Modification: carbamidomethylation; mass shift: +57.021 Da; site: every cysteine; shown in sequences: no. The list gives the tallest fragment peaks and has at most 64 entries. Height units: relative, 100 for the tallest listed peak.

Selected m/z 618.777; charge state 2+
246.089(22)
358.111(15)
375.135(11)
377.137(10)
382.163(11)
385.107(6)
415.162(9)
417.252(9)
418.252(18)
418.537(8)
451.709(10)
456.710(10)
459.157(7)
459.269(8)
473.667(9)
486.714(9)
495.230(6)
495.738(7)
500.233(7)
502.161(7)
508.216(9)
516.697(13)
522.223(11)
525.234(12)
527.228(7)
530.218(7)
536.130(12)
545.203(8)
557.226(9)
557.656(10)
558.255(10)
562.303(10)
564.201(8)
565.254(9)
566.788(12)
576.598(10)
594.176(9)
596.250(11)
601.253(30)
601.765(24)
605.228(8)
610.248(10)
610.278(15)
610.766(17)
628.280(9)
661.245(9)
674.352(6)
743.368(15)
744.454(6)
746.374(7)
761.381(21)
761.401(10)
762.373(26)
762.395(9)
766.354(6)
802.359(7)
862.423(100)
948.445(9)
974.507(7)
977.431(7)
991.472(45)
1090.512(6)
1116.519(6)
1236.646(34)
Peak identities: 417.252: y_3 +LER | 674.352: y_5 +EQ | 761.381: y_6 +S | 862.423: y_7 +T | 991.472: y_8 +E | 246.089: b_2 +MN | 375.135: b_3 +E | 743.368: y_6-H2O | 358.111: b_3-NH3 | 459.157: b_4-NH3 | 545.203: b_5-H2O | 610.278: prec-NH3++
Possible sequences:
1. MNETSEQLER - 99%
Modifications: none; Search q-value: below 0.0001; Taxon: Brucella abortus; Observed mass: 1235.539 Da; Residues whose order the peaks leave open: M1-N2, E6-Q7, L8-R10

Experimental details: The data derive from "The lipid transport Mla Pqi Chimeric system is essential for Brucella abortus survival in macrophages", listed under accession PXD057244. The sample was taken from Brucella abortus. Sample conditions: material: cell lysate; extract: Strep-tag affinity pull-down of MpcA (MagStrep XT beads). The proteins had been digested by trypsin. The peptides were measured on timsTOF Pro.